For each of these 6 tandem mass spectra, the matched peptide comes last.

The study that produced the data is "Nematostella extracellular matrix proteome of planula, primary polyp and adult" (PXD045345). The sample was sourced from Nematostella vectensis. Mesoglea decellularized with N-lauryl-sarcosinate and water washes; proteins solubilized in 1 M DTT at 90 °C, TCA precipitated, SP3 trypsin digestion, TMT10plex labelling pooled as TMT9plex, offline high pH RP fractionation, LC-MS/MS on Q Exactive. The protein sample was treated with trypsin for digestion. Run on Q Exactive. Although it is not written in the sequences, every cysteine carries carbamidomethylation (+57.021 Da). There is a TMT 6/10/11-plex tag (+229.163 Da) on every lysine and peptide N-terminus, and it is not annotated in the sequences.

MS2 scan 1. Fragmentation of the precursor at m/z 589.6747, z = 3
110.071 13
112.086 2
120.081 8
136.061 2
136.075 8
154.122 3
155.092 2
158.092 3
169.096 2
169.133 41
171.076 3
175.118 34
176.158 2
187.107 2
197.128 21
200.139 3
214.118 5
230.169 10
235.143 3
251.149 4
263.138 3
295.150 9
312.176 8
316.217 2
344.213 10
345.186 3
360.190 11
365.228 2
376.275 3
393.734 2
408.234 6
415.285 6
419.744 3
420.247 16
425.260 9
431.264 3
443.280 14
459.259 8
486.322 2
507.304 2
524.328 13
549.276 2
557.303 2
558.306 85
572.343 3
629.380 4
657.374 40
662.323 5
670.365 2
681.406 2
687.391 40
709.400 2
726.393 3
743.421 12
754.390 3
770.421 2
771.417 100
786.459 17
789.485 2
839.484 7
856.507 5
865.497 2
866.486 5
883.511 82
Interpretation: NVDVNIPVYVLHR, 0.99
Bond coverage: 12 of 12; Protein's organism: Nematostella vectensis
Peak annotations: 771.42 (b5) | 558.31 (b3) | 883.51 (y7) | 169.13 (internal PV-28) | 657.37 (b4) | 687.39 (y5) | 175.12 (y1) | 197.13 (internal PV) | 786.46 (y6) | 443.28 (b2) | 110.07 (immonium H) | 524.33 (y4) | 743.42 (a5) | 360.19 (internal PVY) | 344.21 (b1) | 230.17 (whole tag) | 295.15 (y2-17) | 425.26 (y3) | 136.08 (immonium Y) | 459.26 (internal PVYV) | 312.18 (y2) | 415.29 (a2) | 408.23 (y3-17) | 214.12 (internal VN) | 866.49 (b6-18) | 251.15 (internal LH) | 629.38 (a4) | 263.14 (internal VY) | 158.09 (y1-17) | 572.34 (internal PVYVL) | 235.14 (internal VY-28) | 754.39 (b5-17) | 670.37 (y5-17) | 709.40 (internal PVYVLH) | 507.30 (y4-17) | 316.22 (a1) | 112.09 (immonium R-17) | 393.73 (y6^2)

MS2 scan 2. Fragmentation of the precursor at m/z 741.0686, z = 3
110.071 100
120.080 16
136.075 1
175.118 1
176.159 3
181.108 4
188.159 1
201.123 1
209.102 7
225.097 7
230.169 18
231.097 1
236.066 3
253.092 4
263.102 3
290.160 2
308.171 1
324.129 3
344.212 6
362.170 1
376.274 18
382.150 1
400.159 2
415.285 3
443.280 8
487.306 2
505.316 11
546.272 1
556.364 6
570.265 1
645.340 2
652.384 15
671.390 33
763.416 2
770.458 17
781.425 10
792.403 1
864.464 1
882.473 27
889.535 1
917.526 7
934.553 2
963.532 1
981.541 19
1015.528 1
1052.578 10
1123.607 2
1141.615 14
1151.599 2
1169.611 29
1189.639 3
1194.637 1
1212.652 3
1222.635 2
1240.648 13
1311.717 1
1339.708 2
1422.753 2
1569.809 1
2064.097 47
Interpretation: NVLDVFDHAVTEFEK, 0.99
Bond coverage: 14 of 14; Protein's organism: Nematostella vectensis
Peak annotations: 110.07 (immonium H) | 671.39 (b4) | 1169.61 (b8) | 882.47 (y5) | 981.54 (y6) | 376.27 (y1) | 230.17 (whole tag) | 770.46 (b5) | 120.08 (immonium F) | 652.38 (y3) | 1141.62 (a8) | 1240.65 (b9) | 505.32 (y2) | 1052.58 (y7) | 781.43 (y4) | 443.28 (b2) | 209.10 (internal HA) | 225.10 (internal DH-28) | 917.53 (b6) | 556.36 (b3) | 344.21 (b1) | 253.09 (internal DH) | 181.11 (internal HA-28) | 324.13 (internal DHA) | 415.29 (a2) | 1212.65 (a9) | 263.10 (internal FD) | 1189.64 (y8) | 1151.60 (b8-18) | 1422.75 (b11-18) | 1339.71 (b10) | 763.42 (y4-18) | 400.16 (internal FDH) | 1222.64 (b9-18) | 487.31 (y2-18) | 308.17 (internal HAV) | 864.46 (y5-18) | 1311.72 (a10) | 963.53 (y6-18) | 1015.53 (b7-17) | 362.17 (internal DVF) | 889.54 (a6) | 231.10 (internal TE) | 1569.81 (b12) | 201.12 (internal VT)

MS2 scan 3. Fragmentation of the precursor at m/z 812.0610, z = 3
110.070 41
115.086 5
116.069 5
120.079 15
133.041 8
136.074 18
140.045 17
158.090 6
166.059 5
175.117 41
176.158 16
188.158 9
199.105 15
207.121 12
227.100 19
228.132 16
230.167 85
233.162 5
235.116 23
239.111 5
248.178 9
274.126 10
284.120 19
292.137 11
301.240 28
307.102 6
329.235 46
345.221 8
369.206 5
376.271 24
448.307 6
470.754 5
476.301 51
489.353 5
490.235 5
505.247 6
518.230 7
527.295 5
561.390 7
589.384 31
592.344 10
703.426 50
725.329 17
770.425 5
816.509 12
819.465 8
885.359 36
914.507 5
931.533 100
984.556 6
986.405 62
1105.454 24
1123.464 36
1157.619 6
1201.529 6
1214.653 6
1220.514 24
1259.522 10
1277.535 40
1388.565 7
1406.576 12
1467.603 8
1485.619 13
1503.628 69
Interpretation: VFINLDPEGPHTCGYCGLR, 0.99
Bond coverage: 16 of 18; Protein's organism: Nematostella vectensis
Peak annotations: 931.53 (b6) | 230.17 (whole tag) | 1503.63 (y13) | 986.41 (y8) | 476.30 (b2) | 703.43 (b4) | 329.24 (b1) | 110.07 (immonium H) | 175.12 (y1) | 1277.54 (y11) | 1123.46 (y9) | 885.36 (y7) | 589.38 (b3) | 301.24 (a1) | 1220.51 (y10) | 1105.45 (y9-18) | 235.12 (internal PH) | 227.10 (internal PE) | 284.12 (internal PEG) | 136.07 (immonium Y) | 725.33 (y6) | 228.13 (internal IN) | 120.08 (immonium F) | 199.11 (internal PE-28) | 1485.62 (y13-18) | 207.12 (internal PH-28) | 1406.58 (y12) | 816.51 (b5) | 292.14 (internal GPH) | 1259.52 (y11-18) | 345.22 (y3) | 133.04 (immonium C(cam)) | 1388.57 (y12-18) | 561.39 (a3) | 518.23 (internal PEGPH) | 505.25 (y4) | 158.09 (y1-17) | 448.31 (a2) | 1214.65 (b9) | 1157.62 (b8) | 914.51 (b6-17) | 239.11 (internal HT)

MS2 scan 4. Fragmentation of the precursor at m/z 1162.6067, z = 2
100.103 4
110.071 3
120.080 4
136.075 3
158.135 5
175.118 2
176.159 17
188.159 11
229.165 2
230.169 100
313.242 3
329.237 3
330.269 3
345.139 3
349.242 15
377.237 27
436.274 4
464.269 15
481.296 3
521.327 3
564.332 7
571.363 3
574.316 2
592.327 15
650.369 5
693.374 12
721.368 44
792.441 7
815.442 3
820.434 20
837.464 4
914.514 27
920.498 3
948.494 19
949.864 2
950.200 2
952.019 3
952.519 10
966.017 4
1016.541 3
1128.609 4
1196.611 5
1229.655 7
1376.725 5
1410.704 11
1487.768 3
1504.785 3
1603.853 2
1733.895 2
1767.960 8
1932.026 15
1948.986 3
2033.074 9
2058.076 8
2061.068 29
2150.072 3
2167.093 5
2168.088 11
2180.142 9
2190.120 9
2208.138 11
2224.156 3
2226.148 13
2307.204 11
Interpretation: FSQEVQFTVDKYEFV, 0.90
Bond coverage: 11 of 14
Peak annotations: 230.17 (whole tag) | 721.37 (b4) | 377.24 (b1) | 914.51 (y5) | 820.43 (b5) | 948.49 (b6) | 592.33 (b3) | 464.27 (b2) | 349.24 (a1) | 693.37 (a4) | 1410.70 (b10) | 2190.12 (b14-17) | 1767.96 (b11) | 564.33 (a3) | 1229.66 (y8) | 792.44 (a5) | 1196.61 (b8) | 1376.73 (y9) | 650.37 (internal KYE) | 120.08 (immonium F) | 436.27 (a2) | 966.02 (b12^2) | 1128.61 (y7) | 1504.79 (y10) | 920.50 (a6) | 136.08 (immonium Y) | 1487.77 (y10-17) | 345.14 (internal SQE) | 521.33 (internal KY) | 574.32 (b3-18) | 1603.85 (y11)

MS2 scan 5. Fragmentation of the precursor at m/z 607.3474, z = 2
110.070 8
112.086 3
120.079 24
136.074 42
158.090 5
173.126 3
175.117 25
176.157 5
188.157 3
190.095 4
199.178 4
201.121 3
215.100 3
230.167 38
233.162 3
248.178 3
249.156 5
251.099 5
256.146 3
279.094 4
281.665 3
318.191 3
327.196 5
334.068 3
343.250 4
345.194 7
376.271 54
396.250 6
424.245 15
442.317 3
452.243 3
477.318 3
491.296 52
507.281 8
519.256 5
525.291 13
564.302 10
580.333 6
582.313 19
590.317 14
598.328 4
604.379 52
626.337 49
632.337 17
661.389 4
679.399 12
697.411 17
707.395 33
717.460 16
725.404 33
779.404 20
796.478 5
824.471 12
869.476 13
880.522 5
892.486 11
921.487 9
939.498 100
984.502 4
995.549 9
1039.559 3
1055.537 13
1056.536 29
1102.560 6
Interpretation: DSSIFLFR, 0.90
Bond coverage: 6 of 7; Protein's organism: Nematostella vectensis
Peak annotations: 230.17 (whole tag) | 175.12 (y1) | 120.08 (immonium F) | 779.40 (b5) | 632.34 (b4) | 869.48 (y7) | 892.49 (b6) | 345.19 (b1) | 519.26 (b3) | 158.09 (y1-17) | 598.33 (precursor-18^2) | 1039.56 (b7) | 112.09 (immonium R-17)

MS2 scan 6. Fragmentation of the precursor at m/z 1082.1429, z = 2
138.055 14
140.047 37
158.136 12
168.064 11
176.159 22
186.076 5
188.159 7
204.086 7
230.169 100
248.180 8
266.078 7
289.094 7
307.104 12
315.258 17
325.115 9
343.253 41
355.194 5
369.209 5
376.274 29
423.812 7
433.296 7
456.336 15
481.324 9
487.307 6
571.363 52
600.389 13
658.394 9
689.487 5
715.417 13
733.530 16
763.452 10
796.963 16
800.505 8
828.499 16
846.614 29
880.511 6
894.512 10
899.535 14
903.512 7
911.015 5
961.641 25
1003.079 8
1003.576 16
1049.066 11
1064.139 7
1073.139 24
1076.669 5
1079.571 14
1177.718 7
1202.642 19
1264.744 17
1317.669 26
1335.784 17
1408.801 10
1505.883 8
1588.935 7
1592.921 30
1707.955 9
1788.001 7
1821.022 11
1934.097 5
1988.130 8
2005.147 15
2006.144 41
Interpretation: LLDSGLASTDDIKK, 0.99
Bond coverage: 13 of 13; Protein's organism: Nematostella vectensis
Peak annotations: 230.17 (whole tag) | 571.36 (b3) | 343.25 (b1) | 1592.92 (y11) | 376.27 (y1) | 846.61 (y3) | 1317.67 (b11) | 961.64 (y4) | 1073.14 (precursor-18^2) | 1202.64 (b10) | 1264.74 (y7) | 1335.78 (y8) | 315.26 (a1) | 733.53 (y2) | 828.50 (b6) | 796.96 (y11^2) | 456.34 (b2) | 899.54 (b7) | 715.42 (b5) | 1821.02 (y13) | 894.51 (b13^2) | 1707.96 (y12) | 658.39 (b4) | 1505.88 (y10) | 800.51 (a6) | 1177.72 (y6) | 1788.00 (b13) | 911.02 (y13^2) | 1076.67 (y5)